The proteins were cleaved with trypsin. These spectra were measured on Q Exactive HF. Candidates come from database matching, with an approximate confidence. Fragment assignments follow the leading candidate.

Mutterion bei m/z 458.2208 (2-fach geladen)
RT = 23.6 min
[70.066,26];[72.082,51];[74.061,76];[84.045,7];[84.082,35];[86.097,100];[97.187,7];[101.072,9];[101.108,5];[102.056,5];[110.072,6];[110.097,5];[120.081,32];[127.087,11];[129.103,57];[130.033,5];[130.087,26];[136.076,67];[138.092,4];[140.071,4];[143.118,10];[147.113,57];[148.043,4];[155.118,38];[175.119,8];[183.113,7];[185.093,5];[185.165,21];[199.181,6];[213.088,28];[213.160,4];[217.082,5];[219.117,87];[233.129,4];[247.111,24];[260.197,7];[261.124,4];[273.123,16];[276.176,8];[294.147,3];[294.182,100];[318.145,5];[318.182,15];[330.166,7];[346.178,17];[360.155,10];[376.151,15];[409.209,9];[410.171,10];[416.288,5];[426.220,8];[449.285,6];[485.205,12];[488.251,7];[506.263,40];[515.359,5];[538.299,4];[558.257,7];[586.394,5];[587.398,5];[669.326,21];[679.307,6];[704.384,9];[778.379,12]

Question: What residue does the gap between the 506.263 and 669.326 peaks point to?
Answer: Difference 163.063, in line with tyrosine (Y) (residue mass 163.063).

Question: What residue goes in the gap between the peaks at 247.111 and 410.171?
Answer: The gap equals 163.060 and corresponds to tyrosine (Y), which has a residue mass of 163.063.

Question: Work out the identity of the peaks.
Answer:
| m/z | ion |
|---|---|
| 70.07 | immonium P |
| 72.08 | immonium V |
| 84.08 | immonium K-NH3 |
| 101.11 | immonium K |
| 120.08 | immonium F |
| 129.10 | y(1)-H2O |
| 130.09 | y(1)-NH3 |
| 136.08 | immonium Y |
| 147.11 | y(1) |
| 183.11 | b(2)-CH4SO |
| 185.09 | int(PD-CO) |
| 213.09 | int(PD) |
| 219.12 | a(2) |
| 233.13 | int(YP-CO) |
| 247.11 | b(2) |
| 261.12 | int(YP) |
| 294.18 | y(2) |
| 346.18 | b(3)-CH4SO |
| 360.16 | int(PDF) |
| 376.15 | int(YPD) |
| 409.21 | y(3) |
| 410.17 | b(3) |
| 426.22 | p-CH4SO^2 |
| 488.25 | y(4)-H2O |
| 506.26 | y(4) |
| 558.26 | b(5)-CH4SO |
| 669.33 | y(5) |

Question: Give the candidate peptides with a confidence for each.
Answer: M[+15.9949]VYPDFK 0.99

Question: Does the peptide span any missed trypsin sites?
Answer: Missed cleavages: none.